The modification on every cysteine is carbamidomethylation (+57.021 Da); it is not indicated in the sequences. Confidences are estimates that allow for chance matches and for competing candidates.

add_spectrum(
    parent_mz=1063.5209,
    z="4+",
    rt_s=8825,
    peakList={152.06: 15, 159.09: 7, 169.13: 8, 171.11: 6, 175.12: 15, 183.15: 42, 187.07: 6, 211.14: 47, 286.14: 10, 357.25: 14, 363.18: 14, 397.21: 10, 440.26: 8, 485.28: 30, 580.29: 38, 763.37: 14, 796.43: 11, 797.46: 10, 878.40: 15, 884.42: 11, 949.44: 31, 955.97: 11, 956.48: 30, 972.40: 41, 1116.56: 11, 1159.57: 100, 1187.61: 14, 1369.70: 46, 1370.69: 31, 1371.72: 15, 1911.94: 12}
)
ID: KWGIPVDAVKWENGCAVPSGPNAGEFDPLPLADITADMGR (fairly high, 90%)
Modifications: only the fixed ones
Molecular formula: C189H288N50O58S2
Calculated monoisotopic mass: 4250.0565 Da
Mass error: -0.5 ppm
Explained intensity: 69%
Cleavages seen: 10 of 39
Protein's organism: Ruegeria pomeroyi
Fragment assignments: y11 1159.57 | internal IP 211.14 | y13 1369.70 | internal IP-28 183.15 | y11^2+ 580.29 | y9 949.44 | b4 485.28 | y1 175.12 | y8 878.40 | y3 363.18 | y7 763.37 | b17^2+ 955.97 | b21-17^2+ 1116.56 | b7 796.43 | internal PLAD 397.21 | internal VDA 286.14 | imm W 159.09 | internal GI 171.11 | internal DA 187.07

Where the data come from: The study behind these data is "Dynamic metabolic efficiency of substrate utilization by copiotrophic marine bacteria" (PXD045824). The study's record names Alteromonas macleodii and Ruegeria pomeroyi DSS-3. Conditions of this sample: strain: DSS-3; material: cells; medium: glucose + acetate. Enzymatic digestion was performed using trypsin. Instrument | Orbitrap Fusion.